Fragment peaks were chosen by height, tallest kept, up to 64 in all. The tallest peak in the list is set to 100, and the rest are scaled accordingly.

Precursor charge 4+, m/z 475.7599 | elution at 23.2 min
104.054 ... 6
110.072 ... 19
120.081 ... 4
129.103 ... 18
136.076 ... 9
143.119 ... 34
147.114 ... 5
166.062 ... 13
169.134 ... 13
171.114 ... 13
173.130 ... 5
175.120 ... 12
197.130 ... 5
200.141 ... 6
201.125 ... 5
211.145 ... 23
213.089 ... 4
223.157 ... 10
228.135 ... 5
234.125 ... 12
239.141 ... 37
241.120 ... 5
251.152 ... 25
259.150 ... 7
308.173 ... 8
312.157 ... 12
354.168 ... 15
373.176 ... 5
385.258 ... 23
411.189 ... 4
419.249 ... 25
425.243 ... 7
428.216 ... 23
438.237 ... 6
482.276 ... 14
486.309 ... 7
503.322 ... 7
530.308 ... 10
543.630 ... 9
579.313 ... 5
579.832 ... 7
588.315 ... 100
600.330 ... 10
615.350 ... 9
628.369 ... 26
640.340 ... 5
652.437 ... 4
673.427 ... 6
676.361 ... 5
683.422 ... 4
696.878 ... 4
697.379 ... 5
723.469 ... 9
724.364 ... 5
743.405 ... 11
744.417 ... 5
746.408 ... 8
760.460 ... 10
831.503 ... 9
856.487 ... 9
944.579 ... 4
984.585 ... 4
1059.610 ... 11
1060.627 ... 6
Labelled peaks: {"175.120": "y1", "385.258": "y3", "486.309": "y4", "615.350": "y5", "308.173": "y5(2+)", "743.405": "y6", "856.487": "y7", "984.585": "y8", "696.878": "y11(2+)", "746.408": "y12(2+)", "543.630": "y13(3+)", "600.330": "y15(3+)", "579.313": "b10(2+)", "104.054": "M immonium", "110.072": "H immonium", "136.076": "Y immonium", "697.379": "y11(2+) iso1"}
Peptide call: TGIHVNYMKLQETPLR (0.99)
Formula: C84H138N24O24S
Cleavages seen: 11 of 15
Source protein: Family 1 extracellular solute-binding protein (DEACI_1562, A0A8S0W7L6)
Species: Acididesulfobacillus acetoxydans
Measured neutral mass: 1899.010 Da
Order not fixed by the main ion series: G2-I3, N6-M8, P14-L15
Further peaks fit a co-eluting peptide: AVPVDLASGIEKVK [z=3] - y1 147.114, b2 171.114, y4 503.322, y6 673.427, y7 760.460, y8 831.503, y9 944.579, y10 1059.610

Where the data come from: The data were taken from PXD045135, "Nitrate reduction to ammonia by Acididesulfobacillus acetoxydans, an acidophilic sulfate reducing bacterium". Biological source: Acididesulfobacillus acetoxydans. Sample conditions: strain: DSM 29876; material: cells; medium: anoxic basal medium with glycerol and yeast extract; time: mid-exponential phase; treatment: sulfate as electron acceptor (20 mM sulfate). Protease used: trypsin. Instrument: Orbitrap Exploris 480; fragmentation: HCD.